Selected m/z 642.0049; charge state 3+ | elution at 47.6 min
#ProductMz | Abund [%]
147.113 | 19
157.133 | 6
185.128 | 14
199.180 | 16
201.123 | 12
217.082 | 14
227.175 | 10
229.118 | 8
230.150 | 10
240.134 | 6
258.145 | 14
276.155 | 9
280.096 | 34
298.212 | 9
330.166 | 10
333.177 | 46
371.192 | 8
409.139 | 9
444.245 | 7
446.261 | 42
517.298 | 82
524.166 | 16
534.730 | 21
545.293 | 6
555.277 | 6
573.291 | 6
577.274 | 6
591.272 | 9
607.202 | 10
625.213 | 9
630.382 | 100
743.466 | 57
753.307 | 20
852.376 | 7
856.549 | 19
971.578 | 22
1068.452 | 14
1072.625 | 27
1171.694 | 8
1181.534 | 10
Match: C(triox)KEDTKVTDLLIALGEK [fairly confident]
Modifications: trioxidation on C1; Elemental formula: C81H142N20O31S; Calculated mass: 1922.9871 Da; Intensity explained: 96%; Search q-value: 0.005; Protein's organism: Acetivibrio thermocellus; Neutral mass: 1922.993 Da
Ion assignments: y6 = 630.382, y5 = 517.298, y7 = 743.466, y3 = 333.177, y4 = 446.261, b2 = 280.096, y10 = 1072.625, y9 = 971.578, b9(2+) = 534.730, b6 = 753.307, y8 = 856.549, y1 = 147.113, b4 = 524.166, internal LL-CO = 199.180, internal DT = 217.082, y2-H2O = 258.145, internal IA = 185.128, b9 = 1068.452, internal VT = 201.123, b5-H2O = 607.202, internal TDL = 330.166, internal LL = 227.175, internal TK = 230.150, b10 = 1181.534, y2 = 276.155, b3 = 409.139, b5 = 625.213, b10(2+) = 591.272, internal LIA = 298.212, internal ALGE = 371.192, internal DL = 229.118, y11 = 1171.694, internal DTKV = 444.245, b7 = 852.376, internal IA-CO = 157.133

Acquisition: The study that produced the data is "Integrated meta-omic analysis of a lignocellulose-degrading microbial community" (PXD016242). Experimental condition: organism: SEM1b microbial consortium (Ruminiclostridium thermocellum, Coprothermobacter proteolyticus, Methanothermobacter thermautotrophicus and others); material: cells from culture; medium: spruce cellulose medium; time: 23 h. The protease here was trypsin. Mass spectrometer: Q Exactive. Fragmentation method: HCD.